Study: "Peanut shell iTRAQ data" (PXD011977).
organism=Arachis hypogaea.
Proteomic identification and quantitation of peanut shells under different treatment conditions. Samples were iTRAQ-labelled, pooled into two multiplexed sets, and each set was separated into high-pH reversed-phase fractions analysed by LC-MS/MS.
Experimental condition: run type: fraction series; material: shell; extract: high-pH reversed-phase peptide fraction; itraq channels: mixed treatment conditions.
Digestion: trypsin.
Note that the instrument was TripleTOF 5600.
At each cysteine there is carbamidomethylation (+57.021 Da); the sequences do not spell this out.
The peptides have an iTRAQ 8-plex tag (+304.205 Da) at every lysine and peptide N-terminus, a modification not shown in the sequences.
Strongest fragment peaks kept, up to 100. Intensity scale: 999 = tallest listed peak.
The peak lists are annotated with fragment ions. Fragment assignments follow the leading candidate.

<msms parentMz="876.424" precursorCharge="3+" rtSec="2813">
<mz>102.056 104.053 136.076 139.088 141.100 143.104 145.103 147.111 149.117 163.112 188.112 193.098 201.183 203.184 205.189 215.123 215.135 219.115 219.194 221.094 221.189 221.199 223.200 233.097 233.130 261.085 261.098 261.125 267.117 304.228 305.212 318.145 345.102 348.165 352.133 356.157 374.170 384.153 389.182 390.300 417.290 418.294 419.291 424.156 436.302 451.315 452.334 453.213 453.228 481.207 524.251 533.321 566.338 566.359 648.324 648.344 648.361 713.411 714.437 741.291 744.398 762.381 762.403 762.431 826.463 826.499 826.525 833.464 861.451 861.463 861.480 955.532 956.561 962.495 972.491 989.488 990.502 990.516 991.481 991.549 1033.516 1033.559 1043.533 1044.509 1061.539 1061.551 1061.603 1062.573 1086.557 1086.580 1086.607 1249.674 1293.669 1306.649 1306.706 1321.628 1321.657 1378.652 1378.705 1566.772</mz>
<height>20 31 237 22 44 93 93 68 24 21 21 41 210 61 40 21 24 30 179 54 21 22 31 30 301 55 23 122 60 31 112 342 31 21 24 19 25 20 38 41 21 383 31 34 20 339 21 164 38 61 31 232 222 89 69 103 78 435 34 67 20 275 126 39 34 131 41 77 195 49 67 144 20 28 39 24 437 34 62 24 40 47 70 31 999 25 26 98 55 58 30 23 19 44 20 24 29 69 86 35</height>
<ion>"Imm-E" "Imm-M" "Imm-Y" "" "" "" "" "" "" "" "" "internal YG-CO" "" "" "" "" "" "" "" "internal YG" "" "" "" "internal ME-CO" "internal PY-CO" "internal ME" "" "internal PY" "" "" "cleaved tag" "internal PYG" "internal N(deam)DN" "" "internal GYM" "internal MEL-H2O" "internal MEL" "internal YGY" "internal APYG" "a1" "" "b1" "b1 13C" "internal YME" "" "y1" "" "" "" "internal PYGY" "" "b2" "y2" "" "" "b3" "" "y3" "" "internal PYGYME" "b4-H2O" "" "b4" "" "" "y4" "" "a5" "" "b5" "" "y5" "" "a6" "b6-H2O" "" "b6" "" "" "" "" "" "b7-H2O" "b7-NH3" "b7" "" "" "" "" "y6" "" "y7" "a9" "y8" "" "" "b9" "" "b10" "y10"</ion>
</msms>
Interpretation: IN(deam)DNVEAPYGYMELFDK
Est. probability: 0.98
Modified residues: deamidation on N2; Formula: C105[13C]14H179N25[15N]2O37S; Monoisotopic mass: 2626.3086 Da; Share of listed intensity explained: 66%; Observed mass: 2626.250 Da